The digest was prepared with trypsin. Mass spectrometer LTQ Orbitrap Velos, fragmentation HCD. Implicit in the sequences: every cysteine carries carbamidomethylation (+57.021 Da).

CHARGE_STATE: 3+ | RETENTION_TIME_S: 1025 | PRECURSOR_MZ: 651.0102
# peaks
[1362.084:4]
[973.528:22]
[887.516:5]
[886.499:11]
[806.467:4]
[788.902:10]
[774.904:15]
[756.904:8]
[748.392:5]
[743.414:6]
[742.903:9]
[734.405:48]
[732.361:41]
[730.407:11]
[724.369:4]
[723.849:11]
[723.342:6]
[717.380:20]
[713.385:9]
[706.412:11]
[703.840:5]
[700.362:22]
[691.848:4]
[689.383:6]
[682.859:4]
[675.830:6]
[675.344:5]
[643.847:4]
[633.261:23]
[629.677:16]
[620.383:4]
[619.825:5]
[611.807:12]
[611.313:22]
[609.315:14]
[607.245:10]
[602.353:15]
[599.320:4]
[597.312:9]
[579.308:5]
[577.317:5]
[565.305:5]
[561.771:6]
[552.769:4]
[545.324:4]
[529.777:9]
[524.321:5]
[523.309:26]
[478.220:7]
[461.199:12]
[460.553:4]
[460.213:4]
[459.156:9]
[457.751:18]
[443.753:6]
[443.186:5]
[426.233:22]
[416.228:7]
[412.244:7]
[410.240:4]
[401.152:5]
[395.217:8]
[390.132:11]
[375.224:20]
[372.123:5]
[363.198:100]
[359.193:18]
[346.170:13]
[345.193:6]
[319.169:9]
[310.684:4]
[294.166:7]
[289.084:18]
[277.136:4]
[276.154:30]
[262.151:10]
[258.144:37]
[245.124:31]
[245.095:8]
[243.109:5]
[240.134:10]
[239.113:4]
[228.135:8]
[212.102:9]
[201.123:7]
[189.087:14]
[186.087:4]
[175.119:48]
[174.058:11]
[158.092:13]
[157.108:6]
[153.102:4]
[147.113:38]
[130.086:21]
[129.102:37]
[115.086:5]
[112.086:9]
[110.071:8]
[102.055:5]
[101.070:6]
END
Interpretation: RHTKPNPM(ox)SGVQGGIVEK
Assignment confidence: 0.99
Competing matches: n/a
PTMs: oxidation on M8
Calculated monoisotopic mass: 1950.0105 Da
Precursor error: -0.9 ppm
Intensity explained: 48%
Peak identities:
m/z 101.070: imm Q
m/z 102.055: imm E
m/z 110.071: imm H
m/z 112.086: imm R-NH3
m/z 129.102: y(1)-H2O
m/z 130.086: y(1)-NH3
m/z 147.113: y(1)
m/z 228.135: internal-GGI
m/z 243.109: internal-QGG
m/z 258.144: y(2)-H2O
m/z 276.154: y(2)
m/z 277.136: b(2)-NH3
m/z 294.166: b(2)
m/z 310.684: b(5)²⁺
m/z 359.193: b(6)-NH3²⁺
m/z 375.224: y(3)
m/z 395.217: b(3)
m/z 416.228: b(7)²⁺
m/z 443.753: y(9)²⁺
m/z 523.309: b(4)
m/z 545.324: y(5)
m/z 552.769: b(10)-H2O²⁺
m/z 561.771: b(10)²⁺
m/z 577.317: y(12)-CH4SO²⁺
m/z 602.353: y(6)
m/z 609.315: y(12)²⁺
m/z 611.313: b(11)²⁺
m/z 629.677: parent-CH4SO³⁺
m/z 675.344: b(12)²⁺
m/z 703.840: b(13)²⁺
m/z 706.412: a(6)
m/z 713.385: y(7)-NH3
m/z 717.380: b(6)-NH3
m/z 723.849: b(14)-NH3²⁺
m/z 730.407: y(7)
m/z 732.361: b(14)²⁺
m/z 734.405: b(6)
m/z 788.902: b(15)²⁺
m/z 886.499: y(9)
m/z 973.528: y(10)